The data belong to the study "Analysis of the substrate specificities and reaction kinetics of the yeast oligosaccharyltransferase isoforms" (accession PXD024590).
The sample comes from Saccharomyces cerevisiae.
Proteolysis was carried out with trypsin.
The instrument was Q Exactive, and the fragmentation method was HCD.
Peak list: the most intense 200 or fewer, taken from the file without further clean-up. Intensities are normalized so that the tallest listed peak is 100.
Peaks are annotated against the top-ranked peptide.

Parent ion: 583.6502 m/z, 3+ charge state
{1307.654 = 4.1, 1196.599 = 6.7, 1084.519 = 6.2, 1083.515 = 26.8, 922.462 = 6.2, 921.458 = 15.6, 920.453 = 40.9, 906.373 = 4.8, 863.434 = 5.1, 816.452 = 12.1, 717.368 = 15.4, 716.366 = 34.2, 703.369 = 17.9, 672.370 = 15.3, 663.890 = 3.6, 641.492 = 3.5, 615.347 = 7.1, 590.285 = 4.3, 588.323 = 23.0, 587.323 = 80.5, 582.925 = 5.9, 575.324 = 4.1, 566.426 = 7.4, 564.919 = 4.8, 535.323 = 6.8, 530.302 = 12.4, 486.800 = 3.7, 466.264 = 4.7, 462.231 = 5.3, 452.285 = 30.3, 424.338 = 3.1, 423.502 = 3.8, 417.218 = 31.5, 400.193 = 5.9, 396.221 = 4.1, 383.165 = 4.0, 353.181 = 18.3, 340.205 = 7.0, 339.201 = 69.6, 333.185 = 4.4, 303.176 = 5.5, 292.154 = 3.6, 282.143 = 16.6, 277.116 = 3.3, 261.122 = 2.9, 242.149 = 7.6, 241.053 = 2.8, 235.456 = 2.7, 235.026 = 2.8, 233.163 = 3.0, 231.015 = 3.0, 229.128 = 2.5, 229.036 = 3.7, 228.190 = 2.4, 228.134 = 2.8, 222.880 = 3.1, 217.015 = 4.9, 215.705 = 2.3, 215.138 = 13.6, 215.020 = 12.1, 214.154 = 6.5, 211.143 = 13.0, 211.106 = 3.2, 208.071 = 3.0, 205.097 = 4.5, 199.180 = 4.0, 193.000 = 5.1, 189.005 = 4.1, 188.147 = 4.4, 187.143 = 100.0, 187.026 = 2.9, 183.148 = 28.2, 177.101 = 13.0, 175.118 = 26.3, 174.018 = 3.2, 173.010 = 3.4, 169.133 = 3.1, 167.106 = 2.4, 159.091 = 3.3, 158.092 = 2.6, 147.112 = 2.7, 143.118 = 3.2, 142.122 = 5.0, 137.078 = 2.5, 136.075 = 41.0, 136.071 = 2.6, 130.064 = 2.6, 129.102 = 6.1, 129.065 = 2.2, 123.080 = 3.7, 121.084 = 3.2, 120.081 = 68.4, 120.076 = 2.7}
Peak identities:
  187.143 a2
  587.323 y5
  339.201 int PIQ
  120.081 F immonium
  136.075 Y immonium
  920.453 y8
  716.366 y6
  417.218 y3
  452.285 int IPIQ
  183.148 int IP-CO
  1083.515 y9
  175.118 y1
  588.323 y5 13C
  921.458 y8 13C
  717.368 y6 13C
  672.370 int PIQIYG
  215.138 b2
  211.143 int IP
  177.101 int GF-CO
  530.302 y4
  242.149 int IQ
  615.347 int PIQIY
  340.205 int PIQ 13C
  535.323 b5-H2O
  1196.599 y10
  214.154 int IQ-CO
  922.462 y8 13C2
  1084.519 y9 13C
  400.193 y3-NH3
  303.176 y2
  462.231 int QIYG
  863.434 y7
  205.097 int GF
  188.147 a2 13C
  590.285 y10-NH3²⁺
  277.116 int FE
  121.084 F immonium 13C
  228.134 int LN
  158.092 y1-NH3
  137.078 Y immonium 13C
Putative peptide: TIPIQIYGFEGLNQR (confidence 99%)
Calculated mass: 1747.9257 Da
Precursor mass error: +1.7 ppm
Backbone bonds with an ion: 11 of 14
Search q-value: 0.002
Protein: Nucleoporin NUP57 (NUP57, P48837)
Protein's organism: Saccharomyces cerevisiae
Peptide ends: one end was not made by the enzyme